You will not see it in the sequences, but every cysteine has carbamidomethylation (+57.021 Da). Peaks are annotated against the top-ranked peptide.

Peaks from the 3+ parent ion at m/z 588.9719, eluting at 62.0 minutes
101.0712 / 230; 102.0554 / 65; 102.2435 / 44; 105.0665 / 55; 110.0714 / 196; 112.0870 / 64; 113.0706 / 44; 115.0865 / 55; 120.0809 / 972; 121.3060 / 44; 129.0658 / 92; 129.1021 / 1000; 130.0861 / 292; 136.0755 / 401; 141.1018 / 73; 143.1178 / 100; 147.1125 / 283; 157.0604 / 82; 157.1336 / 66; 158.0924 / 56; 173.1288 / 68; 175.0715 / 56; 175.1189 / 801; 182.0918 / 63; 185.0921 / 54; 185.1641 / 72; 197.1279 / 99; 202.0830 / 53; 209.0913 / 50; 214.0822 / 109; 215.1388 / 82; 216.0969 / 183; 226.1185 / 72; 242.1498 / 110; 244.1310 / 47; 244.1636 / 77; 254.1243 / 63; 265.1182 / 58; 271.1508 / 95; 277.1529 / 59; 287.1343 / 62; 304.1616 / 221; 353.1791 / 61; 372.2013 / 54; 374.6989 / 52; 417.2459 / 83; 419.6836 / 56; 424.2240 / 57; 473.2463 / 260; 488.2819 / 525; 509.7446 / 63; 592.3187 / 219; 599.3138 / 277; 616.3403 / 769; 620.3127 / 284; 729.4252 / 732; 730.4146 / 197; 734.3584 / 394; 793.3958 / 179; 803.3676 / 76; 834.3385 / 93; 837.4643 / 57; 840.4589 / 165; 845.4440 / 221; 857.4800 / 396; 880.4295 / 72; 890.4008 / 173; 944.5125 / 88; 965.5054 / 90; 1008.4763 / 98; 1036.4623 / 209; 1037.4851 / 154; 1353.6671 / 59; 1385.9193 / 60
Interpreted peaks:
175.1189: y1
304.1616: y2
417.2459: y3
488.2819: y4
616.3403: y5
729.4252: y6
857.4800: y7
944.5125: y8
271.1508: b2
372.2013: b3
473.2463: b4
620.3127: b5
734.3584: b6
158.0924: y1-NH3
287.1343: y2-NH3
599.3138: y5-NH3
840.4589: y7-NH3
254.1243: b2-NH3
890.4008: b8-H2O
592.3187: a5
157.0604: int SS-H2O
175.0715: int SS
202.0830: int NS
216.0969: int SQ
242.1498: int QL
101.0712: Q immonium
102.0554: E immonium
112.0870: R-NH3 immonium
120.0809: F immonium
Peptide: NRTTFNSSQLQALER [0.99]
Chemical formula: C73H121N25O26 | Monoisotopic mass: 1763.8915 Da | Error: +1.4 ppm | Explained intensity: 58% | Cleavages seen: 13 of 14

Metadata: Source organism: Homo sapiens. Recorded for this sample: material: fibroblast cells; treatment: interleukin 1-beta; extract: nuclear protein fraction; method: data-dependent LC-MS/MS, Q Exactive, label-free. Digestion protease: trypsin. The peptide ions were fragmented by HCD.